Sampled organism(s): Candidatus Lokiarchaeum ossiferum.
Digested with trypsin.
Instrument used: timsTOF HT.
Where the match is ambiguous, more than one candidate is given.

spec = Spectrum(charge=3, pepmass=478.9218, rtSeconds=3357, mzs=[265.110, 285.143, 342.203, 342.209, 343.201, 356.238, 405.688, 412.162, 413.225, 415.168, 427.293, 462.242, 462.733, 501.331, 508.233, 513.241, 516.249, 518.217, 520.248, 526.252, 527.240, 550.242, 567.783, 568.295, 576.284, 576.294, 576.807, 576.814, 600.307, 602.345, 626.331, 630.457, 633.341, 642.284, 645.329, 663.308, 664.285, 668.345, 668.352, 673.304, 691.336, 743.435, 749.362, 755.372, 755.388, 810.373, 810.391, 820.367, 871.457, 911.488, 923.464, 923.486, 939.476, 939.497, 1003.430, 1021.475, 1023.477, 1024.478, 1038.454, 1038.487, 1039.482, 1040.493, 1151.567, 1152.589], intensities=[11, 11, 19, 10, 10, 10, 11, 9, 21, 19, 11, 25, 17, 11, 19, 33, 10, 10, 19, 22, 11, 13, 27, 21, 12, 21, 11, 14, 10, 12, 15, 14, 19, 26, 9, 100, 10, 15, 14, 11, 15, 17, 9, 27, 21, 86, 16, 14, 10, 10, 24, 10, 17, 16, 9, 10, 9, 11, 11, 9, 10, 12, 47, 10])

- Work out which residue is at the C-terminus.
  Lysine, K.

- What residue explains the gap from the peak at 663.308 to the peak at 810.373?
  Taking the difference yields 147.065, in agreement with phenylalanine (F), residue mass 147.068.

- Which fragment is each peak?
  int. ILD = 342.20, y6++ = 405.69, y7++ = 462.24, y4-H2O+ = 508.23, y4+ = 526.25, y9-NH3++ = 567.78, y9++ = 576.29, y5+ = 663.31, y11++ = 668.35, y6+ = 810.37, y7+ = 923.46, y8-NH3+ = 1021.48, y8+ = 1038.49, y8+ iso1 = 1039.48, y8+ iso2 = 1040.49, y9+ = 1151.57

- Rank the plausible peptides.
  #1 VAILDIFHEYSK (prob. 0.99)